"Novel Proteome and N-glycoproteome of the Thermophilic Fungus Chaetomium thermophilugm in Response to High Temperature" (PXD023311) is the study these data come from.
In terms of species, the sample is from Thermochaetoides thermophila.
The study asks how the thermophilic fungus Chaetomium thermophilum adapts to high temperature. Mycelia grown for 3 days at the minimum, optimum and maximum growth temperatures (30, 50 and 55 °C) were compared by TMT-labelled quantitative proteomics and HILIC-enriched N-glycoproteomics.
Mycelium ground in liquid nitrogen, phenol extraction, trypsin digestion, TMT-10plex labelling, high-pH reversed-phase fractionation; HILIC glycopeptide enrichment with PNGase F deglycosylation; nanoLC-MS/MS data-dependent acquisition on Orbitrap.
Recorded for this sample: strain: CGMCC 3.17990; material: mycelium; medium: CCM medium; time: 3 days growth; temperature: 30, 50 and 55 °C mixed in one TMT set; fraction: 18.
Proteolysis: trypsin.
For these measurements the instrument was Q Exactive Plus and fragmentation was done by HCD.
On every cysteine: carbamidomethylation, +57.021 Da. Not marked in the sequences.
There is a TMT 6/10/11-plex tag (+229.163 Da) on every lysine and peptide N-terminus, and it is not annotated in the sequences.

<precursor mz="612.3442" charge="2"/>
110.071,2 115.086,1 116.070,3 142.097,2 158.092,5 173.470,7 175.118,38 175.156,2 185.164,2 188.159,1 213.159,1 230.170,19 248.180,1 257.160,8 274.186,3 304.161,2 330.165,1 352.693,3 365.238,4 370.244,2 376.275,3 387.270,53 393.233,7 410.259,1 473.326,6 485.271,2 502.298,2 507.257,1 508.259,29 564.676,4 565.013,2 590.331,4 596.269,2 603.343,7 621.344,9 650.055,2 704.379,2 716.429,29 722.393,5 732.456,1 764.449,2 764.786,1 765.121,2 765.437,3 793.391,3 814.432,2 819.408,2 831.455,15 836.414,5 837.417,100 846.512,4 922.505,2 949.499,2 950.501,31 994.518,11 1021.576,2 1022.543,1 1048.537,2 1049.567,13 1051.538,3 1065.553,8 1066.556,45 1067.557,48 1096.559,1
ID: YDITDIVR (confidence 99%)
Formula: C52[13C]4H91N12[15N]O17
Calculated monoisotopic mass: 1222.6760 Da
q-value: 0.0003
Protein match: Hydrolase-like protein (CTHT_0049390, G0SB94)
Location: 156-163
Order not shown by the fragments: none
Peak assignments: y1-NH3 158.092; y1 175.118; internal IV-CO 185.164; internal IV 213.159; tag ion 230.170; y2-NH3 257.160; y2 274.186; internal DIT 330.165; a1 365.238; y3-NH3 370.244; y3 387.270; b1 393.233; y4-NH3 485.271; y4 502.298; b2 508.259; y5 603.343; b3 621.344; b4-H2O 704.379; y6 716.429; b4 722.393; y7-NH3 814.432; b5-H2O 819.408; y7 831.455; b5 837.417; a6 922.505; b6 950.501; a7 1021.576; b7 1049.567